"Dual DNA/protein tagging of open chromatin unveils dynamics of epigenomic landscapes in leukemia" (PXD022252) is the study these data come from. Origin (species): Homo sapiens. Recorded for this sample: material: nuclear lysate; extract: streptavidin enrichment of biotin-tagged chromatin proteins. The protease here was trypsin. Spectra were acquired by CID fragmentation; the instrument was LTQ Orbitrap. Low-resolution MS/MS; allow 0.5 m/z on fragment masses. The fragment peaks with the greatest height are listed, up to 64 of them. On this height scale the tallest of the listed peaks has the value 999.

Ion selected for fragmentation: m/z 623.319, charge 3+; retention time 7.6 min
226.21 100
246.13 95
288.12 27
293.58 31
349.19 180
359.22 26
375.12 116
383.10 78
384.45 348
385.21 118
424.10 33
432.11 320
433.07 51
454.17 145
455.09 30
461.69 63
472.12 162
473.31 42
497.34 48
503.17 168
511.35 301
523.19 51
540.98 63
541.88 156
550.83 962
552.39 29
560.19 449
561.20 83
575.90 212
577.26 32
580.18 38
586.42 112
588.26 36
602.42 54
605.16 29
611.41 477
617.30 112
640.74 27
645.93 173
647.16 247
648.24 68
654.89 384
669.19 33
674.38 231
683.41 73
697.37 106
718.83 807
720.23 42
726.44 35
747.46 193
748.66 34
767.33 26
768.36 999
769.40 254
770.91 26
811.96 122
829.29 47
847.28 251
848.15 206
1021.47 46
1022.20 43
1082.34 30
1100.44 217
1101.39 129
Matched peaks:
- y2, 246.13
- y3, 375.12
- y4, 432.11
- y5, 503.17
- y6, 560.19
- y7, 647.16
- y9, 847.28
- y9++, 424.10
- y12, 1100.44
- y12++, 550.83
- y13++, 586.42
- b2, 472.12
- b4, 697.37
- b4++, 349.19
- b5, 768.36
- b8, 1021.47
- b8++, 511.35
- b9++, 575.90
- b10++, 611.41
- b11++, 654.89
- b12++, 683.41
- b13++, 718.83
- b14++, 747.46
- b15++, 811.96
- y9-H2O, 829.29
- y12-H2O++, 541.88
- y13-H2O++, 577.26
- b2-H2O, 454.17
- b10-H2O++, 602.42
- b11-H2O++, 645.93
- b12-H2O++, 674.38
- prec-H2O+++, 617.30
- y4 M+1, 433.07
- b2 M+1, 473.31
- y6 M+1, 561.20
- y7 M+1, 648.24
- b5 M+1, 769.40
- y12 M+1, 1101.39
Hits:
1) [+229.1629]-NQPQAPGVEASGAGEAR, very strong, 99%
Mods: a TMT 6/10/11-plex tag on the N-terminus
From protein: Tumor necrosis factor receptor superfamily member 1B (TNFRSF1B, P20333)
Protein's organism: Homo sapiens
Observed mass: 1866.935 Da
Stretches of unproven order: N1-Q2, P3-Q4, P6-V8, A16-R17